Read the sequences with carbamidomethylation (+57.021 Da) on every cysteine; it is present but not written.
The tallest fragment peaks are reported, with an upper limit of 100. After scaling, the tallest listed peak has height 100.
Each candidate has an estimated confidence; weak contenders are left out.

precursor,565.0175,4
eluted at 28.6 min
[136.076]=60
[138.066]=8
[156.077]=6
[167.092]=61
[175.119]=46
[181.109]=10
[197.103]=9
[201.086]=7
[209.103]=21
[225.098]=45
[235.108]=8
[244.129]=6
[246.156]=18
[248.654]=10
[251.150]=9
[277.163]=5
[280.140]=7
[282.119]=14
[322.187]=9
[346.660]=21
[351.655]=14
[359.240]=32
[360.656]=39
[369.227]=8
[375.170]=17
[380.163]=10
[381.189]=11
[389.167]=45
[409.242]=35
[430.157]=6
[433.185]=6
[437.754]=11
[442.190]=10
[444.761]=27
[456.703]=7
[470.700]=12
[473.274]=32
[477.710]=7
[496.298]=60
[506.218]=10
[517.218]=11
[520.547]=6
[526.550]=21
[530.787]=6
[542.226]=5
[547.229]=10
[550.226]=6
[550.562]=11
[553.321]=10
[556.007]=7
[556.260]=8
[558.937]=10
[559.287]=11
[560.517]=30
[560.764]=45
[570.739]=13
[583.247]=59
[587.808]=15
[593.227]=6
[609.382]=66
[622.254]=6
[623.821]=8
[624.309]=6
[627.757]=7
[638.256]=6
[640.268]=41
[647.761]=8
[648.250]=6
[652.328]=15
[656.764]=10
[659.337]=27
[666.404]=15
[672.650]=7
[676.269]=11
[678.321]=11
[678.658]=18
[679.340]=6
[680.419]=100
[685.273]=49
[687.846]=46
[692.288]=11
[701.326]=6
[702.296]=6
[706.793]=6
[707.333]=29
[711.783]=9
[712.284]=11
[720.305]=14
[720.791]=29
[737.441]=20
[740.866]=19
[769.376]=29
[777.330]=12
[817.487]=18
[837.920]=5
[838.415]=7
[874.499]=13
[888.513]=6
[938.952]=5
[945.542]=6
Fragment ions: none made
Call: no reliable match
Precursor neutral mass: 2256.041 Da

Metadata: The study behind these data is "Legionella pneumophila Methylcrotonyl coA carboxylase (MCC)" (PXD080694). The study's record names Legionella pneumophila subsp. pneumophila and Legionella pneumophila subsp. pneumophila str. Philadelphia 1. Experimental condition: strain: Philadelphia 1 (ATCC 33152); extract: StrepXT affinity purification, SDS-PAGE gel band. Peptides were generated by digestion with trypsin. Spectra were acquired on Orbitrap Exploris 240.